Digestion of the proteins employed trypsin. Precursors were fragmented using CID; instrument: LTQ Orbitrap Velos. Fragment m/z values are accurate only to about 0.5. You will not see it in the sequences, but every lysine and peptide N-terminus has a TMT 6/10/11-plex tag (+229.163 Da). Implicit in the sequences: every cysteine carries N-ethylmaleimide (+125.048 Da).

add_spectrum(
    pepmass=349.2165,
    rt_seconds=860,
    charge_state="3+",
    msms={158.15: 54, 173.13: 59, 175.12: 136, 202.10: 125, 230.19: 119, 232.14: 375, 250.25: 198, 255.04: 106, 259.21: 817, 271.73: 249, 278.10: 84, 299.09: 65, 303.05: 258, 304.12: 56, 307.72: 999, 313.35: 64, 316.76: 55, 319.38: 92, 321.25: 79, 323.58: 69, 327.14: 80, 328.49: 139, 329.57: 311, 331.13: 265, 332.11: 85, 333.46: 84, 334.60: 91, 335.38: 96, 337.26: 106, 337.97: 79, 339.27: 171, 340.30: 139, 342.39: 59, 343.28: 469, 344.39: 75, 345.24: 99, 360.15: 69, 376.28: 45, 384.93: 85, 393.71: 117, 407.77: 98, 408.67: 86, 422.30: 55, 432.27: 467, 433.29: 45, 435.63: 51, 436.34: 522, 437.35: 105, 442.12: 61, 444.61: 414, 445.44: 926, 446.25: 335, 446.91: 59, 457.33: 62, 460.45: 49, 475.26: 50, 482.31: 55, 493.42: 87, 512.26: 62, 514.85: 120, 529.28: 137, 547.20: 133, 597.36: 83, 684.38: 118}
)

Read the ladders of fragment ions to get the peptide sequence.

The precursor at m/z 349.2165 with charge 3+ has a neutral mass of 1044.628 Da.

From a start of water plus a proton (19.018), the y ions read from the C-terminal end:
y1 175.12: +156.10 = R
y2 232.14: +57.02 = G
y3 345.24: +113.10 = L/I
y4 432.27: +87.03 = S
y5 547.20: +114.93 = D
What is left from the last y ion to MH+: 498.43 = perhaps L/I + R, after taking off the terminal +229.16 (order unknown)

Partial sequence: <gap 498.43>DSLGR. Read L as L or I.

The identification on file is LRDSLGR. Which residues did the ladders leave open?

498.43 Da is [+229.1629]-LR, whose residues add up to 498.348.
Total: 1044.624 Da calculated, 1044.628 Da from the precursor.

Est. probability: 99%
Peaks accounted for: 158.15 (y1-NH3), 173.13 (y3++), 175.12 (y1), 232.14 (y2), 250.25 (b2++), 307.72 (b3++), 343.28 (b1), 345.24 (y3), 407.77 (b5++), 432.27 (y4), 433.29 (y4 13C), 436.34 (b6++), 482.31 (b2-NH3), 547.20 (y5), 597.36 (b3-NH3)